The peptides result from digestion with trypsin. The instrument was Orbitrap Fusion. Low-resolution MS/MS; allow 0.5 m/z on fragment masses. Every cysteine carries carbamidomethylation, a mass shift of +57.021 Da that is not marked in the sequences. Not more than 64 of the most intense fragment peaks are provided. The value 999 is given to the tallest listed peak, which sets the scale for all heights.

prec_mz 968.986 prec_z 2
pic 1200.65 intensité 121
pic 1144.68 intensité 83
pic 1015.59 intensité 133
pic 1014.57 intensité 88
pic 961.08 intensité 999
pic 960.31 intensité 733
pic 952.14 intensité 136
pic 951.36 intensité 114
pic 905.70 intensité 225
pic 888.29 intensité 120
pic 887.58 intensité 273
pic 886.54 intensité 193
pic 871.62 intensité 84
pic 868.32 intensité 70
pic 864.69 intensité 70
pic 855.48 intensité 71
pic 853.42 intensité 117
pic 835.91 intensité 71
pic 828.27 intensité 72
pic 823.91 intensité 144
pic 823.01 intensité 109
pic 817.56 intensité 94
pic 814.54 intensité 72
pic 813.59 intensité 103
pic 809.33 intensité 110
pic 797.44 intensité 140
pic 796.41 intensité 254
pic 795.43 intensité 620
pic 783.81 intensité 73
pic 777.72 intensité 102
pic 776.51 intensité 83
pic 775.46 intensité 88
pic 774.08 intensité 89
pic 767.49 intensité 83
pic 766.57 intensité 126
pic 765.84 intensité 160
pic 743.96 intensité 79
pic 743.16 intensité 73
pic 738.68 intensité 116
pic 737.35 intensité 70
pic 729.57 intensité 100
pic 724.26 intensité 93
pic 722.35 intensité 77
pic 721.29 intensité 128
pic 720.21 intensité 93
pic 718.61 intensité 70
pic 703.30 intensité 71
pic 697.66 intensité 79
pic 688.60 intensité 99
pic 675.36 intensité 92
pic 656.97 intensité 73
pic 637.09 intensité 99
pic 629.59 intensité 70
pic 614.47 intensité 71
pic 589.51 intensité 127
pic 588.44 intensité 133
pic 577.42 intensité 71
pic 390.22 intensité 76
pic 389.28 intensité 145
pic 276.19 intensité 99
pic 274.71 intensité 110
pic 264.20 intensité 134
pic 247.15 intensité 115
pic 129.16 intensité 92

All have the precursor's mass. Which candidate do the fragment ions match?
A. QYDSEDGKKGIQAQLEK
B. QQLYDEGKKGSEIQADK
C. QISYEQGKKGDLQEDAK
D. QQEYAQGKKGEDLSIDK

A. Count the b and y ions that match: 11 for A, 3 for B, 2 for C and 2 for D.

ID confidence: 99%
What each peak is: p-H2O++ (960.31), b7 (795.43), b7 isotope (796.41), y8 (886.54), y3 or b3-H2O (389.28), a2 (264.20), y5 (588.44), b6-NH3 (721.29), y2 (276.19), b6-H2O (720.21), y1-H2O (129.16), y9 (1014.57), b6-NH3 isotope (722.35)